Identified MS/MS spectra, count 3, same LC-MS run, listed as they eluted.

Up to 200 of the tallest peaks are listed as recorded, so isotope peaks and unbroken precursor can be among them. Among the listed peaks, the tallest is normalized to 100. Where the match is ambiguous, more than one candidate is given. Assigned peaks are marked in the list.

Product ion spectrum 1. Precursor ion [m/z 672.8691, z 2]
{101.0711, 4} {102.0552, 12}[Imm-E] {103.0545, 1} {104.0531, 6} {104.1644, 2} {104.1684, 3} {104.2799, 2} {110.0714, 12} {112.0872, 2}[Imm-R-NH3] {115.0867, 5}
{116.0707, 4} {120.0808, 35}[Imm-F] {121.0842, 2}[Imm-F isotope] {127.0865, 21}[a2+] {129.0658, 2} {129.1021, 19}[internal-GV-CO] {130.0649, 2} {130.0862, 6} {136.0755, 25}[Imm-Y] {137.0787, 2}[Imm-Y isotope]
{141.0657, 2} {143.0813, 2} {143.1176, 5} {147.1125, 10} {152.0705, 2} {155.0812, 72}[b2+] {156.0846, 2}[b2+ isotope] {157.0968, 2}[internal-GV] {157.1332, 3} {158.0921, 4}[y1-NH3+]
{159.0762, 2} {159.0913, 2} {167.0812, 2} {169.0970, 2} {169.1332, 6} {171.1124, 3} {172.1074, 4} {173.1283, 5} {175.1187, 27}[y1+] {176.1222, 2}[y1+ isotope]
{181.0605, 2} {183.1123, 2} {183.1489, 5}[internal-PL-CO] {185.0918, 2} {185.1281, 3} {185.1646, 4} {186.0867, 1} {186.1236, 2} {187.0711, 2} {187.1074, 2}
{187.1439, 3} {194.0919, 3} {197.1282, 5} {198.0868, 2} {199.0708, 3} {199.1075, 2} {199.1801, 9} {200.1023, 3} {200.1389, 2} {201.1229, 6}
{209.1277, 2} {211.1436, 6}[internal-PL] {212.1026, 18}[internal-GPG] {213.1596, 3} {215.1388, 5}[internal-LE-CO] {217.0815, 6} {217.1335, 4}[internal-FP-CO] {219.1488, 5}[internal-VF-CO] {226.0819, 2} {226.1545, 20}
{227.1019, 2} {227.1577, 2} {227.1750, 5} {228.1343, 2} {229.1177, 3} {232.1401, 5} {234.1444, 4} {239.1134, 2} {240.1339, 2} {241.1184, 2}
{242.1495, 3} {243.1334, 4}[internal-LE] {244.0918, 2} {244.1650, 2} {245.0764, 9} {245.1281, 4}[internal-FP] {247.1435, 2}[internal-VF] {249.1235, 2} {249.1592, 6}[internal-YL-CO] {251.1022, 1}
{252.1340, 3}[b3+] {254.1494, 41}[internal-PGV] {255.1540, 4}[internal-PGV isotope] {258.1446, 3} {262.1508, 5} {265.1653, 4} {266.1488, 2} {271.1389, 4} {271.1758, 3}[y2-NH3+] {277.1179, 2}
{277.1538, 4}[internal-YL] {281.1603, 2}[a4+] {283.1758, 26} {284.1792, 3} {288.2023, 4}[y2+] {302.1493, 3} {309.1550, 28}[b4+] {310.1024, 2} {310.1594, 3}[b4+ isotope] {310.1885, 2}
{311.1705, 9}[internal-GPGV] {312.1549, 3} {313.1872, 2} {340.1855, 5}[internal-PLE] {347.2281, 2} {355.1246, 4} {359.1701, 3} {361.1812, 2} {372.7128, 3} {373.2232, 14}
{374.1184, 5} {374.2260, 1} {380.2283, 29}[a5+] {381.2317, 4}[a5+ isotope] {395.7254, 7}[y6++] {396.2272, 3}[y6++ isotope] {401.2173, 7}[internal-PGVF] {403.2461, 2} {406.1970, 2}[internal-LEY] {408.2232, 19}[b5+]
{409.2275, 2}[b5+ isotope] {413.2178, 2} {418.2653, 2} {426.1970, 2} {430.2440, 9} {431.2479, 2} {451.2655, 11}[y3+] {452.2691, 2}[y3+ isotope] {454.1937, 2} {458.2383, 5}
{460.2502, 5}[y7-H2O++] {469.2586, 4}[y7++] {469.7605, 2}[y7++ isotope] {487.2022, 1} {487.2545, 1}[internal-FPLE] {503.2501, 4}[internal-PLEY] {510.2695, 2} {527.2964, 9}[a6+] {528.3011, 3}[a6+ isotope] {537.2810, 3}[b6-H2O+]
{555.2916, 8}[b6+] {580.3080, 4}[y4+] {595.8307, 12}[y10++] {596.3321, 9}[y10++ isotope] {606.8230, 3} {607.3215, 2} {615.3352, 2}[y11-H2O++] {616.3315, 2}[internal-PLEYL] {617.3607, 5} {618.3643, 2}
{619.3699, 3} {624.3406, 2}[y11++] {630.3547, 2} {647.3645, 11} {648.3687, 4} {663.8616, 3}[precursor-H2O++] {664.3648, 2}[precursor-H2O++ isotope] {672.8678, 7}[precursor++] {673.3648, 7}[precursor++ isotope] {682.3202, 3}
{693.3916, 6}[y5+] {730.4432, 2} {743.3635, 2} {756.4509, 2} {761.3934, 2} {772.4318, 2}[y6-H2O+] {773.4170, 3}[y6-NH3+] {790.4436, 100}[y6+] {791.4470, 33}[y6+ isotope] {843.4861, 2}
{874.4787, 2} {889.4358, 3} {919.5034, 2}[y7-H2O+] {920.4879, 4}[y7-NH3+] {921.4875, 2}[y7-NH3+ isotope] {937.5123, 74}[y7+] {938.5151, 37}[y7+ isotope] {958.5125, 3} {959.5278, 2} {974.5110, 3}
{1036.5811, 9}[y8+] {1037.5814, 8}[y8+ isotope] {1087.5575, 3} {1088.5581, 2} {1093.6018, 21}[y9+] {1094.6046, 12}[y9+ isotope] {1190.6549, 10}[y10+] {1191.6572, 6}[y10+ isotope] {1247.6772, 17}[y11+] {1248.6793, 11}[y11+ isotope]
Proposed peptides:
1. PGPGVFPLEYLR [0.99]
Bonds covered: 11 of 11
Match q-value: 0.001
Protein match: Malate oxidoreductase (COPRO5265_0583, B5Y841)
Taxon: Coprothermobacter proteolyticus
Neutral mass: 1343.724 Da

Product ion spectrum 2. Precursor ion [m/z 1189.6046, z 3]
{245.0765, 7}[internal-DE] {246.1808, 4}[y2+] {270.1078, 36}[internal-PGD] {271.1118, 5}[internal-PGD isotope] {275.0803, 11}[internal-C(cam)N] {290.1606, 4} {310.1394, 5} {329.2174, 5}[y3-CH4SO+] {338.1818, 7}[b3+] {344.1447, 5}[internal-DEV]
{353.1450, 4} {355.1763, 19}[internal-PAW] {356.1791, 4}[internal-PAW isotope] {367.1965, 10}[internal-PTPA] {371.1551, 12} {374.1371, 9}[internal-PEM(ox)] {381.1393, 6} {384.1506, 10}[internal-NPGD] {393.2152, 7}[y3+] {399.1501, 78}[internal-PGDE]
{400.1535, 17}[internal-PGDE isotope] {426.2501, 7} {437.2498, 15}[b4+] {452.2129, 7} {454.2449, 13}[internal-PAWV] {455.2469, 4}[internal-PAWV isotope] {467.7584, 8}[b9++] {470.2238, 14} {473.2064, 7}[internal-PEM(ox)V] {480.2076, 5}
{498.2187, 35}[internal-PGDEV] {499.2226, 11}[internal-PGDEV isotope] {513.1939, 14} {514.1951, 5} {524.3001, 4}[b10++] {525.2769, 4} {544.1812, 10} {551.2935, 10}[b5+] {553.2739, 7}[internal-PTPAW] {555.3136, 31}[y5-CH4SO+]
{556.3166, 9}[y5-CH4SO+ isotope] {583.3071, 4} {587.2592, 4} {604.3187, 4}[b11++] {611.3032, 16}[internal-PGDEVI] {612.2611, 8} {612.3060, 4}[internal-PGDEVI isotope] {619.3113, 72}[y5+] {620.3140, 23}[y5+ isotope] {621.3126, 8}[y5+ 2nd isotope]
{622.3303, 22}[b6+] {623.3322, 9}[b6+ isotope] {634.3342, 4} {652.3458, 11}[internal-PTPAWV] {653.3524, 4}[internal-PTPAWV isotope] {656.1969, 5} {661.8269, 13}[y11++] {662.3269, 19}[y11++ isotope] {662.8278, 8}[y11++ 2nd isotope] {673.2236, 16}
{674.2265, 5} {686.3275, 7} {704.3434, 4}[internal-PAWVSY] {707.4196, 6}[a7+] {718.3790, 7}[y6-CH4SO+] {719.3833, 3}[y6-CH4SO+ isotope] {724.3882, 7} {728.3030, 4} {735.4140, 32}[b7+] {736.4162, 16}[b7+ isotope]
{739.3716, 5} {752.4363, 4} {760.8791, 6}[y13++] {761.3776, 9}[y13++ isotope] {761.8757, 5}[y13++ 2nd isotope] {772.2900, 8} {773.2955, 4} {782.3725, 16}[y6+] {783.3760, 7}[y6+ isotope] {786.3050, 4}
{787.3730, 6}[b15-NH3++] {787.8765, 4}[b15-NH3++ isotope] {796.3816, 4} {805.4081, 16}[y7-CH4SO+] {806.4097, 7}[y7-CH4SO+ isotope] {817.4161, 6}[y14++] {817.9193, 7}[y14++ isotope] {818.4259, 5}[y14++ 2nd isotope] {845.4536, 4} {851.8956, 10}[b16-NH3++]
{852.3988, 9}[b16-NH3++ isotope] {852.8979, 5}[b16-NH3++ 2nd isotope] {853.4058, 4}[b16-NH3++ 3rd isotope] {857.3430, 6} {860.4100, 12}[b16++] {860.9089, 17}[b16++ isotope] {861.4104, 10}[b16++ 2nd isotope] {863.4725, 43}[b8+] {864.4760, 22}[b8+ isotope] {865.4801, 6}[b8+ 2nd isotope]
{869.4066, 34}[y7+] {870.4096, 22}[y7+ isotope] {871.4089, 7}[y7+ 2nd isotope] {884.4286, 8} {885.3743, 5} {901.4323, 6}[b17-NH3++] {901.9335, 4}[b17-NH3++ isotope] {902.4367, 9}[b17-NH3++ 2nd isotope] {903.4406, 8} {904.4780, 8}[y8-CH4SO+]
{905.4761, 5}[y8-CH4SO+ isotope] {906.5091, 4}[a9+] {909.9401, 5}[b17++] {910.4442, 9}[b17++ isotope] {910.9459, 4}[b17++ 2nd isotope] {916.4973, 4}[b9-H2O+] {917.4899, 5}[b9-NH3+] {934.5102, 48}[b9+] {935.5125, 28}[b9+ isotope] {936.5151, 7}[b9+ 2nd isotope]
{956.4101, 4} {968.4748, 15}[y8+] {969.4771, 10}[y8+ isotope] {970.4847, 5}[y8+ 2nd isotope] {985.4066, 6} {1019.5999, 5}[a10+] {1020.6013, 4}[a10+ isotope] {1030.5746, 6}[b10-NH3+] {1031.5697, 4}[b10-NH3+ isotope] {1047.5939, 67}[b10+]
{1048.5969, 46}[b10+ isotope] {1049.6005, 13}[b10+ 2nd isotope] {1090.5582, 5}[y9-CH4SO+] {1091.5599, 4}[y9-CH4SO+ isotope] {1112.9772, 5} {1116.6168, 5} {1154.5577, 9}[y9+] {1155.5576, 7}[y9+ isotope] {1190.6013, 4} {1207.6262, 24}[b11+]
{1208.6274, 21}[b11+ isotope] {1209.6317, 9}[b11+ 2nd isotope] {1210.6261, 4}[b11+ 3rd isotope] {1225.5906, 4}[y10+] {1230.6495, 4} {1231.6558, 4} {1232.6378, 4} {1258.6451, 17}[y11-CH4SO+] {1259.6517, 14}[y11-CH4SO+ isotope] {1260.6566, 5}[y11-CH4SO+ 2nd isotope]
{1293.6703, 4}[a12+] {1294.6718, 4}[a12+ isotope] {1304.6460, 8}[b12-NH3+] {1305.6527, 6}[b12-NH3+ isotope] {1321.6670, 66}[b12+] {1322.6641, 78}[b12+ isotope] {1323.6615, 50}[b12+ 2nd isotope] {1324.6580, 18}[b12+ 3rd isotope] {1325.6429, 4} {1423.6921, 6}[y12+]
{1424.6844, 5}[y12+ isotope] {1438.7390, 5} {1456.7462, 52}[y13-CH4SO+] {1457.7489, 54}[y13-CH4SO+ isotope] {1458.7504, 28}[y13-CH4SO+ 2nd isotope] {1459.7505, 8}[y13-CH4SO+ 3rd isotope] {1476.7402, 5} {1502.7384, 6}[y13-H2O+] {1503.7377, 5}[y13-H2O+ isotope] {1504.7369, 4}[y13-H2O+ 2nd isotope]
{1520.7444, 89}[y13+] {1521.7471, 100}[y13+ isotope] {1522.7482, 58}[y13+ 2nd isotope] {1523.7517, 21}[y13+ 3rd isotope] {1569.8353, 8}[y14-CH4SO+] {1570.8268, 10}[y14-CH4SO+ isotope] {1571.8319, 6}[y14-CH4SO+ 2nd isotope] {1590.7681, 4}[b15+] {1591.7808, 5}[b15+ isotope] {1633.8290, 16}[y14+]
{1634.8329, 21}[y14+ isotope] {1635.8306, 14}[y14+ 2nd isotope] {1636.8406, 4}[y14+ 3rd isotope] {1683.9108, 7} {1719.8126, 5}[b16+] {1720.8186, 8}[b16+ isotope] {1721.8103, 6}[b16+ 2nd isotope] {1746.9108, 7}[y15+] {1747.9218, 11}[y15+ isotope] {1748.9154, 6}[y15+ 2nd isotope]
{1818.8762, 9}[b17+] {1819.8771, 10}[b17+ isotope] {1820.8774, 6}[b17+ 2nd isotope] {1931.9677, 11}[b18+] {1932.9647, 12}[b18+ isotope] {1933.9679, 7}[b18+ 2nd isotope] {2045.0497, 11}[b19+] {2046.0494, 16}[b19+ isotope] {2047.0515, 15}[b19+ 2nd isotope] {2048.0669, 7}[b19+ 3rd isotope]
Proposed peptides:
1. HSLVNALQAIC(cam)NPGDEVIIPTPAWVSYPEM(ox)VK picked at isotope +2 [0.99]
Bonds covered: 25 of 31
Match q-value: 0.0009
Protein match: Aminotransferase (Cthe_0755, A3DDG1)
Taxon: Acetivibrio thermocellus
Neutral mass: 3565.792 Da (M+2 peak)

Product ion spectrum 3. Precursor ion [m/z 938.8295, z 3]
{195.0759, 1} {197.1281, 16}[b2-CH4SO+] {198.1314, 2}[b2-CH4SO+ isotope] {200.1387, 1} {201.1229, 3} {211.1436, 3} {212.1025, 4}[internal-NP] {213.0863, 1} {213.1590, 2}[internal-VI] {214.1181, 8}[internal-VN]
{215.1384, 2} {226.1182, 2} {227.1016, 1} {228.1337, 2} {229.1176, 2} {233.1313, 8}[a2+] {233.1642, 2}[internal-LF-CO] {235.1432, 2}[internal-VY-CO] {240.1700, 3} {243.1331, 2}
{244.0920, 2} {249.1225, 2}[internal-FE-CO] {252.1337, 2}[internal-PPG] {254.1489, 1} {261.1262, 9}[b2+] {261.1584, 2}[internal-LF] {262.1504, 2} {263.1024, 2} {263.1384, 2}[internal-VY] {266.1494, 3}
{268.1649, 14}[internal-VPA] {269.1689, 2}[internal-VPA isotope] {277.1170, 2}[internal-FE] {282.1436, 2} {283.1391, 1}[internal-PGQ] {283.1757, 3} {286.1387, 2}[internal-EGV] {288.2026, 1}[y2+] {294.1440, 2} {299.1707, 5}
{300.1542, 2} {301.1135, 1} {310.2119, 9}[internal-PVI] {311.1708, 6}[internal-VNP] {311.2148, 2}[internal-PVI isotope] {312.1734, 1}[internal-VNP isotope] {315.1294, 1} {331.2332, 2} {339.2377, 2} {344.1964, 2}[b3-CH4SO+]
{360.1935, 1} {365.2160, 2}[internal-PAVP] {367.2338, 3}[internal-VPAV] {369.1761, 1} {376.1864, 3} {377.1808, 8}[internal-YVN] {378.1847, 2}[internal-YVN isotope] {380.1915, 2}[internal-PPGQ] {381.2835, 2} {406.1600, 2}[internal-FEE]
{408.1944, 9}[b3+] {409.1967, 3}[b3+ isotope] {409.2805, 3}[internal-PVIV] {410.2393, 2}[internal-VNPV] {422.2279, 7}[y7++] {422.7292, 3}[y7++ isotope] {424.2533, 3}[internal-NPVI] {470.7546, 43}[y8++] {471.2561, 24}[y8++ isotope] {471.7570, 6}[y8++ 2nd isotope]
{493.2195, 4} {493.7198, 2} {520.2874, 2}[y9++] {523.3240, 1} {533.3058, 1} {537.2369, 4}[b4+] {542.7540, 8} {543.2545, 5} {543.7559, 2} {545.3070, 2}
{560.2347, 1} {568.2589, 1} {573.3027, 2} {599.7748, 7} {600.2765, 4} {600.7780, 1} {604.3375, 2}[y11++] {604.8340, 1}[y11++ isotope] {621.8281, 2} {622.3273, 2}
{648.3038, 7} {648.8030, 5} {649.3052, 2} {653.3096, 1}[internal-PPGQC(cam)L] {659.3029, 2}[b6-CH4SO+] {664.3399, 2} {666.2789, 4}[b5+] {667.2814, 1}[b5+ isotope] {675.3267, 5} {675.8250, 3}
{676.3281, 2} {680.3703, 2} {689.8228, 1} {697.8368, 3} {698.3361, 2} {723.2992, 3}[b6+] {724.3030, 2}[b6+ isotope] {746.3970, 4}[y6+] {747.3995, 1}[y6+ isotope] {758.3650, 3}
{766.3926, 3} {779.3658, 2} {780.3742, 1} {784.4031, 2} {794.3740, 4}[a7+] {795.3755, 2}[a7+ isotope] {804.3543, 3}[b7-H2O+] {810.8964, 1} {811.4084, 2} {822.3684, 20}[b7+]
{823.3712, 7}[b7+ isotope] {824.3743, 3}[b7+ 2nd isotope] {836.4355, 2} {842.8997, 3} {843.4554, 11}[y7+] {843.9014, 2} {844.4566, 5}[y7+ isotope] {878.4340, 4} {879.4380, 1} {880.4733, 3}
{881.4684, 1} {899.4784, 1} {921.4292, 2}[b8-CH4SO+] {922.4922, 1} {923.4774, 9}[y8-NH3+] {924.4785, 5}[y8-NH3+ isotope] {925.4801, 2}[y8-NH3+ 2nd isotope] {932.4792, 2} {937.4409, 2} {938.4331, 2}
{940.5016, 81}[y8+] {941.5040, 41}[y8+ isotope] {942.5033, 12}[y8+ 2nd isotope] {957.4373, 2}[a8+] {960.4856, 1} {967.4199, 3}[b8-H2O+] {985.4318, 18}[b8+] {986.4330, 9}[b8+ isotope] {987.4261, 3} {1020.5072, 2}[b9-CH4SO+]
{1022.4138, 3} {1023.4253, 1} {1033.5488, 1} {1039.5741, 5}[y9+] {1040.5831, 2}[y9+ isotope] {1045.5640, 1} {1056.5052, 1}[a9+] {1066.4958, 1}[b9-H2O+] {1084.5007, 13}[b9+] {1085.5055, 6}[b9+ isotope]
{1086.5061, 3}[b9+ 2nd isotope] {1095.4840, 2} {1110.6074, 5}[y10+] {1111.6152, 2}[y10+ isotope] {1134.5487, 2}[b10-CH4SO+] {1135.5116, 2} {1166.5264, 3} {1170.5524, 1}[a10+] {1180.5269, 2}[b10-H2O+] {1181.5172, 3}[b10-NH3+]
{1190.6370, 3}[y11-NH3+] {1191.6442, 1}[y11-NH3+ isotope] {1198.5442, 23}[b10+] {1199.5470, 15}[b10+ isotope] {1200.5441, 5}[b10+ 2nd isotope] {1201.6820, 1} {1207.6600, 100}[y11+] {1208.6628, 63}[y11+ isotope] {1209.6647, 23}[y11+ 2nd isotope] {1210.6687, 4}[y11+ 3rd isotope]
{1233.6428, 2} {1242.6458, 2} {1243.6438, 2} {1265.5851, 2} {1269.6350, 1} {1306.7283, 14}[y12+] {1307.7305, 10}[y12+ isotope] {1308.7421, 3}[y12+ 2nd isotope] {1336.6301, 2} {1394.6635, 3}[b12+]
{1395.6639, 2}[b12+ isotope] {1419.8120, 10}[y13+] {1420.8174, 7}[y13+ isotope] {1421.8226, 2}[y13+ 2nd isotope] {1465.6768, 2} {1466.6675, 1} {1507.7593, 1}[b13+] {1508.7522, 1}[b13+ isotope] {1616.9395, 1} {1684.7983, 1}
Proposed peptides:
1. M(ox)LFEEGVYVNPVIVPAVPPGQC(cam)LLR picked at isotope +1 [0.99]
Bonds covered: 18 of 24
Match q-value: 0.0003
Protein match: Putative 8-amino-7-oxononanoate synthase/2-amino-3-ketobutyrate coenzyme A ligase (Cst_c23550, L7VM73)
Taxon: Thermoclostridium stercorarium
Neutral mass: 2813.467 Da (M+1 peak)

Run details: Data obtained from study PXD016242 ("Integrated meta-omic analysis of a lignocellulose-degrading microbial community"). Digestion: trypsin. Peptides were fragmented with HCD and the spectra were recorded on Q Exactive.